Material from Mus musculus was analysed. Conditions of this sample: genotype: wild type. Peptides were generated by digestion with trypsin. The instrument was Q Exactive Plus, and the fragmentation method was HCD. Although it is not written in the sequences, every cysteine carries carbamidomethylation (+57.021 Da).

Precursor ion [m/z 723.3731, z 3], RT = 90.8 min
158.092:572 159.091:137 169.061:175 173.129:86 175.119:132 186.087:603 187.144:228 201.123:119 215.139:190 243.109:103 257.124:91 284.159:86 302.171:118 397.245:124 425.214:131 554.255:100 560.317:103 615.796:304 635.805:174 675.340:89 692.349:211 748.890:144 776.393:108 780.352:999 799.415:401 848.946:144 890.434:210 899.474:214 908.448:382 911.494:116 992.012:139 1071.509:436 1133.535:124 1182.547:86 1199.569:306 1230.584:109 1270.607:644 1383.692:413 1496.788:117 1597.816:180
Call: NAGQTVTIIAQYKPEEYSR (prob. 99%)
Modified residues: none; Theoretical neutral mass: 2167.0909 Da; Bonds covered: 15 of 18; Taxon: Mus musculus; Observed mass: 2167.097 Da; Order taken from the database: N1-A2, P14-E15, Y17-S18
Assignments:
a2 158.092
b2-NH3 169.061
TV-CO internal 173.129
y1 175.119
b2 186.087
TI-CO internal 187.144
TV internal 201.123
TI internal 215.139
b3 243.109
AGQ internal 257.124
TVT-H2O internal 284.159
TVT internal 302.171
y3 425.214
y4 554.255
y10++ 635.805
y11++ 692.349
y12++ 748.890
y6 780.352
y13++ 799.415
y14++ 848.946
y7-H2O 890.434
y15++ 899.474
y7 908.448
y17++ 992.012
y8 1071.509
y9-NH3 1182.547
y9 1199.569
y10 1270.607
y11 1383.692
y13 1597.816